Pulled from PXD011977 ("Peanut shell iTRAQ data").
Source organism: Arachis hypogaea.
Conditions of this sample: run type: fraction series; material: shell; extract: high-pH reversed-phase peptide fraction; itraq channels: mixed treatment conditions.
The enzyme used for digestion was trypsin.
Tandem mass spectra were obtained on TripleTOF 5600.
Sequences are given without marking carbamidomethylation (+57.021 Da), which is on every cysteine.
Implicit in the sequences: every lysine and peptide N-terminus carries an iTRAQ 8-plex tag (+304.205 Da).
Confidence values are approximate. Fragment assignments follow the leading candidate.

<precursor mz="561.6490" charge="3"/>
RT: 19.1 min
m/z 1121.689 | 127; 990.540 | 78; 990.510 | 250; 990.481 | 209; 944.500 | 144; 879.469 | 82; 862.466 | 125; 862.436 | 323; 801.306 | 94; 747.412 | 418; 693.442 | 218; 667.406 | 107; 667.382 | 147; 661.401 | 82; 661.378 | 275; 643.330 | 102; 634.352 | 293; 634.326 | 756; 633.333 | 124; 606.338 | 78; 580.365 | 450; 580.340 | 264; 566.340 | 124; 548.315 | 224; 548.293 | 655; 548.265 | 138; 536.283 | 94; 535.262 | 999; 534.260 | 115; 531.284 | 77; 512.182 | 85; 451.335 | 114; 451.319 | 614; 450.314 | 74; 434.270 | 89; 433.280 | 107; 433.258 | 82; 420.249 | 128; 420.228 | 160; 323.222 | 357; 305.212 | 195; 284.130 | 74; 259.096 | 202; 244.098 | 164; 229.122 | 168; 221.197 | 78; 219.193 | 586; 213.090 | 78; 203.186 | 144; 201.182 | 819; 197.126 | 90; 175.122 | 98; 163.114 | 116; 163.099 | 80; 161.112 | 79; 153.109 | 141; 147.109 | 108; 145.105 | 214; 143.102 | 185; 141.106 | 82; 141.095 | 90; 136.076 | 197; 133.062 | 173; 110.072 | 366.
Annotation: 305.212: intact tag; 451.319: y1; 535.262: b2; 566.340: y7-NH3 2+; 580.365: y2; 606.338: a3; 634.326: b3; 693.442: y3; 747.412: b4; 862.436: b5; 990.510: b6
First choice: DN(deam)VIDQIEK (firm, 98%)
Modified residues: deamidation on N2
Formula: C59[13C]14H123N17[15N]2O25
Monoisotopic mass: 1681.9348 Da
Error: -5.7 ppm
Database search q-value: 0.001
Order not shown by the fragments: D1-N2